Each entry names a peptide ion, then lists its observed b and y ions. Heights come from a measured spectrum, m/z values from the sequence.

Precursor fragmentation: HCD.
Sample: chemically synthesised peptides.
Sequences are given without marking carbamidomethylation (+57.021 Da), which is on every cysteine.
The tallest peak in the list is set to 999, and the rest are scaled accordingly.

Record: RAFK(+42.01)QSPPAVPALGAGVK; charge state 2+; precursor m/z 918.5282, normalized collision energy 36
1124.621:999 [b10]
712.435:460 [y8]
1025.553:340 [b9]
760.410:290 [b6]
147.113:280 [y1]
431.261:280 [y5]
303.203:220 [y3]
1292.711:180 [b12]
544.345:140 [y6]
374.240:90 [y4]
513.280:90 [b9++]
611.341:80 [b11++]
1533.854:80 [b15]
246.181:60 [y2]
1076.646:60 [y12]
673.378:50 [b5]
1405.795:50 [b13]

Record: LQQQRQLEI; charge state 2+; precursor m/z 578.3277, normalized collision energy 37
914.505:999 [y7]
242.150:420 [b2]
782.427:330 [b6]
786.447:280 [y6]
654.368:270 [b5]
1042.564:170 [y8]
132.102:150 [y1]
658.388:150 [y5]
391.717:120 [b6++]
895.511:110 [b7]
1024.553:110 [b8]
512.780:90 [b8++]
327.688:50 [b5++]
370.208:40 [b3]
261.145:20 [y2]

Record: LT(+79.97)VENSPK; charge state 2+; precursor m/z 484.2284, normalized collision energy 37
244.166:999 [y2]
574.283:639 [y5]
673.352:420 [y6]
445.241:410 [y4]
331.198:350 [y3]
147.113:140 [y1]
523.216:80 [b4]
295.105:50 [b2]
337.179:10 [y6++]

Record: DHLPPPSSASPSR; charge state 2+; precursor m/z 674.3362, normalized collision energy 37
982.495:999 [y10]
253.093:979 [b2]
366.177:380 [b3]
443.225:290 [y9++]
788.390:190 [y8]
885.442:180 [y9]
491.751:120 [y10++]
1095.579:80 [y11]
394.698:70 [y8++]
604.305:30 [y6]
691.337:30 [y7]
175.119:20 [y1]
359.204:20 [y3]
517.273:20 [y5]
446.236:10 [y4]

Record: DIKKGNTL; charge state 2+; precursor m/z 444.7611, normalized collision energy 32
660.404:999 [y6]
387.248:380 [y7++]
532.309:320 [y5]
233.150:250 [y2]
132.102:200 [y1]
330.706:150 [y6++]
656.373:130 [b6]
229.118:110 [b2]

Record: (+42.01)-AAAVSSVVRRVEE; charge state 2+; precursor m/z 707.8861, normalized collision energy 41
256.129:999 [b3]
185.092:869 [b2]
355.198:180 [b4]
634.359:160 [b12++]
520.304:100 [b10++]
532.273:80 [y4]
651.362:50 [y12++]
1060.575:50 [y9]
615.844:40 [y11++]
530.791:30 [y9++]
580.325:30 [y10++]
148.060:20 [y1]
442.230:20 [b5]
443.759:20 [y7++]
487.275:20 [y8++]
569.838:20 [b11++]
883.500:20 [b9]
973.543:20 [y8]
1159.643:20 [y10]
787.442:10 [y6]
886.510:10 [y7]

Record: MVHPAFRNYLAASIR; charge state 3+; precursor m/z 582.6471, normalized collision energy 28
689.883:999 [y12++]
368.175:210 [b3]
758.413:190 [y13++]
641.357:40 [y11++]
517.309:30 [y5]
807.947:30 [y14++]
175.119:20 [y1]
231.116:20 [b2]
907.500:20 [y8]
605.838:10 [y10++]
630.393:10 [y6]